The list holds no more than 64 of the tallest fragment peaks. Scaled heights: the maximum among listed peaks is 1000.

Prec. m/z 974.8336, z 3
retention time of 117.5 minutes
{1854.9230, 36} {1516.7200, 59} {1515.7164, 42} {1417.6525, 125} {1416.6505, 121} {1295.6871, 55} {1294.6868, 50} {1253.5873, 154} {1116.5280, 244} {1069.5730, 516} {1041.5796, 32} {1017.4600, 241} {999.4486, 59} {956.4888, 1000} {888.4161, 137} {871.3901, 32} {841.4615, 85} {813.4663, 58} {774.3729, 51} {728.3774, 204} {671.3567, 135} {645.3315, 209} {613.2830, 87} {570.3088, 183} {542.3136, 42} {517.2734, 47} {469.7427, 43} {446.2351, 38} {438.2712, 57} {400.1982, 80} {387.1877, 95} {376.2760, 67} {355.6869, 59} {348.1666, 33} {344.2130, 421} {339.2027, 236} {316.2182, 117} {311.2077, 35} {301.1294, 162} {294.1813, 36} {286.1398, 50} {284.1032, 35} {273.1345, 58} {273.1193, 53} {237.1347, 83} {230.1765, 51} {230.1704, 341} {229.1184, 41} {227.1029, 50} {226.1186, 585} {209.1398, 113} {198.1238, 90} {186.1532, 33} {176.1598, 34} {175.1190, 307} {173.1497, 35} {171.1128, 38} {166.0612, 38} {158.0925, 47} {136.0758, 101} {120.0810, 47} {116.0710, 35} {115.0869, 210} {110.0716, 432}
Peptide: [TMT6plex]-NPETGLDLPQLVYHVENEGAAGVDR (almost certain)
Modified residues: a TMT 6/10/11-plex tag on the N-terminus
Elemental formula: C124[13C]4H201N34[15N]O43
Error: +2.3 ppm
Share of listed intensity explained: 90%
Backbone bonds with an ion: 19 of 24
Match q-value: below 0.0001
Order not shown by the fragments: P2-E3, P9-Q10, G19-A20, G22-D24
Peak assignments:
{1854.9230, 36} [?] {1516.7200, 59} [y14 M+1] {1515.7164, 42} [y14] {1417.6525, 125} [y13 M+1] {1416.6505, 121} [y13] {1295.6871, 55} [b10 M+1] {1294.6868, 50} [b10] {1253.5873, 154} [y12] {1116.5280, 244} [y11] {1069.5730, 516} [b8] {1041.5796, 32} [a8] {1017.4600, 241} [y10] {999.4486, 59} [y10-H2O] {956.4888, 1000} [b7] {888.4161, 137} [y9] {871.3901, 32} [y9-NH3] {841.4615, 85} [b6] {813.4663, 58} [a6] {774.3729, 51} [y8] {728.3774, 204} [b5] {671.3567, 135} [b4] {645.3315, 209} [y7] {613.2830, 87} [int(PETGLD)] {570.3088, 183} [b3] {542.3136, 42} [a3] {517.2734, 47} [y5] {469.7427, 43} [?] {446.2351, 38} [y4] {438.2712, 57} [int(PQLV)] {400.1982, 80} [int(VYH)] {387.1877, 95} [int(TGLD)] {376.2760, 67} [?] {355.6869, 59} [?] {348.1666, 33} [?] {344.2130, 421} [b1] {339.2027, 236} [int(LPQ)] {316.2182, 117} [a1] {311.2077, 35} [?] {301.1294, 162} [int(YH)] {294.1813, 36} [?] {286.1398, 50} [int(GLD)] {284.1032, 35} [?] {273.1345, 58} [int(YH-CO)] {273.1193, 53} [y2-NH3] {237.1347, 83} [int(HV)] {230.1765, 51} [?] {230.1704, 341} [intact tag] {229.1184, 41} [int(LD)] {227.1029, 50} [int(PE)] {226.1186, 585} [int(PQ)] {209.1398, 113} [int(HV-CO)] {198.1238, 90} [int(PQ-CO)] {186.1532, 33} [?] {176.1598, 34} [?] {175.1190, 307} [y1] {173.1497, 35} [?] {171.1128, 38} [int(GL)] {166.0612, 38} [?] {158.0925, 47} [y1-NH3] {136.0758, 101} [Y immonium] {120.0810, 47} [?] {116.0710, 35} [?] {115.0869, 210} [?] {110.0716, 432} [H immonium]

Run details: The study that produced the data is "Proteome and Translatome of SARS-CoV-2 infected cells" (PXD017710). This sample is of Homo sapiens origin. The sample: run type: fraction series; material: cells; fraction: 3. The protease used was trypsin. Instrument = Q Exactive HF; fragmentation = HCD.